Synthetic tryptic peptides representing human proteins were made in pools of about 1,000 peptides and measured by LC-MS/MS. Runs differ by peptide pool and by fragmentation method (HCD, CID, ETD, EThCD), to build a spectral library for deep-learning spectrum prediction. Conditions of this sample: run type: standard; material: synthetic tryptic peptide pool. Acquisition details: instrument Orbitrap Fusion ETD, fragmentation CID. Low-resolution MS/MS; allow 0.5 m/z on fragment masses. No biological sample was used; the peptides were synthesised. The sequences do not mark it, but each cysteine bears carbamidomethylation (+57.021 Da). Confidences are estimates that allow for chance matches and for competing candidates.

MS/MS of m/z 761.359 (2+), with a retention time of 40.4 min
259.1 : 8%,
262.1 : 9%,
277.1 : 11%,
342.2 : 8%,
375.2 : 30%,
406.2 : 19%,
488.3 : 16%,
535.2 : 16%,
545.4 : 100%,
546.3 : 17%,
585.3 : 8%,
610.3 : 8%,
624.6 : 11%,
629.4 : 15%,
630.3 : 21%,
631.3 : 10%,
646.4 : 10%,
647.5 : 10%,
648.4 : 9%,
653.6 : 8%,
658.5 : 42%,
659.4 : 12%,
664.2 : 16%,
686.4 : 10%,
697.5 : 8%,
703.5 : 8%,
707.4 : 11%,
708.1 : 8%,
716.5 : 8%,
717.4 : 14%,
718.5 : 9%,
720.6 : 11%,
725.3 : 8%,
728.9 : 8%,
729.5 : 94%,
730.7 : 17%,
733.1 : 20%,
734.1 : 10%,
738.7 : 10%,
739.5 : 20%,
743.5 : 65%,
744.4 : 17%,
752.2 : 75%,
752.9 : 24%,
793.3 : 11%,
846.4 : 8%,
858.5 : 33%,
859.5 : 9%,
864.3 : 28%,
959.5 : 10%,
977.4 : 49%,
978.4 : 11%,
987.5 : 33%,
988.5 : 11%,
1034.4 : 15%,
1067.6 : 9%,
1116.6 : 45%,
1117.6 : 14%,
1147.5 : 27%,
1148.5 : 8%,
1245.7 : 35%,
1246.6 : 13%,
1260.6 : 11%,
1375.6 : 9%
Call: M[Oxidation]EEEEEAIGLLDK, very strong
PTMs: oxidation on M1
Molecular formula: C63H104N14O27S
Explained intensity: 68%
Precursor neutral mass: 1520.703 Da
Residues the ladder does not order: M1-E2
Fragment annotation: y5 545.4; y7 729.5; precursor-18(2+) 752.2; b8 977.4; y10 1116.6; y6 658.5; y11 1245.7; y8 858.5; y9 987.5; y3 375.2; b7 864.3; b10 1147.5; b3 406.2; y7 13C 730.7; y5 13C 546.3; b5 664.2; b4 535.2; y4 488.3; b9 1034.4; y10 13C 1117.6; y11 13C 1246.6; y6 13C 659.4; b2 277.1; b11 1260.6; y9 13C 988.5; b8 13C 978.4; b6 793.3; b12 1375.6; y8 13C 859.5; y2 262.1; b7-18 846.4; b10 13C 1148.5; b2-18 259.1